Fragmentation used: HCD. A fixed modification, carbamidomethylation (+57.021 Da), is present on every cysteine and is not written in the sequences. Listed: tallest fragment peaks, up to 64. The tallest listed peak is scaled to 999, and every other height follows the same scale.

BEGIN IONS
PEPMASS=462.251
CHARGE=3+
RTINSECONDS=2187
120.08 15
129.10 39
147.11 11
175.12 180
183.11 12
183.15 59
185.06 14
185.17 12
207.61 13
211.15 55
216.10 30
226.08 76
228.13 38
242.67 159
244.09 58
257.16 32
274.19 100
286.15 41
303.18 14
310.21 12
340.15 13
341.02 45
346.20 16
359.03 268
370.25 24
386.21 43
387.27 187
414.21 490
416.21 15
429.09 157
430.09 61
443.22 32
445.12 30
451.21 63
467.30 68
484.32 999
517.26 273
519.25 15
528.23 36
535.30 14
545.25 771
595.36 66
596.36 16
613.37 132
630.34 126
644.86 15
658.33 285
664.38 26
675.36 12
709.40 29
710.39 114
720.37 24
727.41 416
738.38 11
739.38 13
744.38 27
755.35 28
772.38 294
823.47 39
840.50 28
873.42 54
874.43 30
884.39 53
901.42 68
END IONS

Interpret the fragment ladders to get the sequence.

The neutral mass of the precursor (m/z 462.251, 3+) is 1383.731 Da.

y series | from C-terminus | start H2O + H+ (19.018):
y1 175.12: +156.10 = R
y2 274.19: +99.07 = V
y3 387.27: +113.08 = L/I
y4 484.32: +97.05 = P
y5 613.37: +129.05 = E
y6 727.41: +114.04 = N
y7 840.50: +113.09 = L/I
Gap between the last y ion and the whole peptide (MH+): 544.24 = a gap that this step does not resolve

b ions: N-terminus first, starting mass one proton (1.007):
b2 286.15: +285.14 = a gap consistent with E + R, or V + W
b3 414.21: +128.06 = Q
b4 545.25: +131.04 = M
b5 658.33: +113.08 = L/I
b6 772.38: +114.05 = N
b7 901.42: +129.04 = E

Sequence with mass gaps: [gap 285.14]QMLNEPLVR. Read L as L or I.

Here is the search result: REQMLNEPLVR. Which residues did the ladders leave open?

285.14: RE, 285.144 by calculation
Calculated mass 1383.729 Da; observed 1383.731 Da.

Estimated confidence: 99%
Peak annotations: 175.12 -> y(1), 274.19 -> y(2), 387.27 -> y(3), 484.32 -> y(4), 242.67 -> y(4)++, 613.37 -> y(5), 727.41 -> y(6), 840.50 -> y(7), 286.15 -> b(2), 414.21 -> b(3), 207.61 -> b(3)++, 545.25 -> b(4), 658.33 -> b(5), 772.38 -> b(6), 901.42 -> b(7), 451.21 -> b(7)++, 257.16 -> y(2)-NH3, 370.25 -> y(3)-NH3, 467.30 -> y(4)-NH3, 595.36 -> y(5)-H2O, 709.40 -> y(6)-H2O, 710.39 -> y(6)-NH3, 823.47 -> y(7)-NH3, 528.23 -> b(4)-NH3, 755.35 -> b(6)-NH3, 884.39 -> b(7)-NH3, 386.21 -> a(3), 517.26 -> a(4), 630.34 -> a(5), 744.38 -> a(6), 873.42 -> a(7), 183.15 -> PL-CO internal, 211.15 -> PL internal, 216.10 -> NE-CO internal, 226.08 -> NE-H2O internal, 228.13 -> LN internal, 244.09 -> NE internal, 310.21 -> PLV internal